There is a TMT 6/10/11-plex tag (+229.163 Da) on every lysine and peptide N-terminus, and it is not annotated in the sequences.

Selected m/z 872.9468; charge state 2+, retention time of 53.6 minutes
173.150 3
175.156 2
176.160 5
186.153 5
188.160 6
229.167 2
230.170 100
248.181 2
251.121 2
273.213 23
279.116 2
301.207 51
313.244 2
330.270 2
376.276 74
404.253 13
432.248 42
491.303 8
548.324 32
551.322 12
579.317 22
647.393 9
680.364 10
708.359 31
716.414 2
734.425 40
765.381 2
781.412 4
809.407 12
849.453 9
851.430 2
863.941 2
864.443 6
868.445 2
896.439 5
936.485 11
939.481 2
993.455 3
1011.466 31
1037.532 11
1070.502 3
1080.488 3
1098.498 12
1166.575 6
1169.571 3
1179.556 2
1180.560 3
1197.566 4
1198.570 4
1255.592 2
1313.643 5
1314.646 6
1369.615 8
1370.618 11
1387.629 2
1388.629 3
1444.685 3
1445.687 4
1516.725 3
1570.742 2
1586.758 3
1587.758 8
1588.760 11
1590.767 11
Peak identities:
| m/z | ion |
|---|---|
| 376.276 | y(1) |
| 491.303 | y(2) |
| 548.324 | y(3) |
| 647.393 | y(4) |
| 734.425 | y(5) |
| 849.453 | y(6) |
| 936.485 | y(7) |
| 1037.532 | y(8) |
| 1166.575 | y(9) |
| 1313.643 | y(10) |
| 1444.685 | y(11) |
| 301.207 | b(1) |
| 432.248 | b(2) |
| 579.317 | b(3) |
| 708.359 | b(4) |
| 809.407 | b(5) |
| 896.439 | b(6) |
| 1011.466 | b(7) |
| 1098.498 | b(8) |
| 1197.566 | b(9) |
| 1369.615 | b(11) |
| 716.414 | y(5)-H2O |
| 993.455 | b(7)-H2O |
| 1080.488 | b(8)-H2O |
| 1179.556 | b(9)-H2O |
| 273.213 | a(1) |
| 404.253 | a(2) |
| 551.322 | a(3) |
| 680.364 | a(4) |
| 781.412 | a(5) |
| 868.445 | a(6) |
| 1070.502 | a(8) |
| 1169.571 | a(9) |
| 863.941 | parent-H2O(2+) |
| 251.121 | int(MF-CO) |
| 279.116 | int(MF) |
| 230.170 | whole tag |
| 1180.560 | b(9)-H2O M+1 |
| 1198.570 | b(9) M+1 |
| 1314.646 | y(10) M+1 |
| 1370.618 | b(11) M+1 |
| 1445.687 | y(11) M+1 |
Best match: AMFETSDSVGDK (confident)
Molecular formula: C69[13C]8H123N15[15N]2O26S
Error: +2.0 ppm
Cleavages seen: 11 of 11
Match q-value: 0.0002
Observed mass: 1743.879 Da

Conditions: The sample material stems from Drosophila melanogaster. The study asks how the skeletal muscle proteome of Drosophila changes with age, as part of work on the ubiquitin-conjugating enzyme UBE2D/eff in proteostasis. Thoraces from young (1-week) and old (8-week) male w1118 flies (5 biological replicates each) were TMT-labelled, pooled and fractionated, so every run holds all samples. Sample details: run type: fraction series; strain: w1118; material: thorax (skeletal muscle), male; mixed conditions: age 1 week and 8 weeks; fraction: 15. Proteins were digested with trypsin. Which instrument and fragmentation? Orbitrap Fusion and HCD.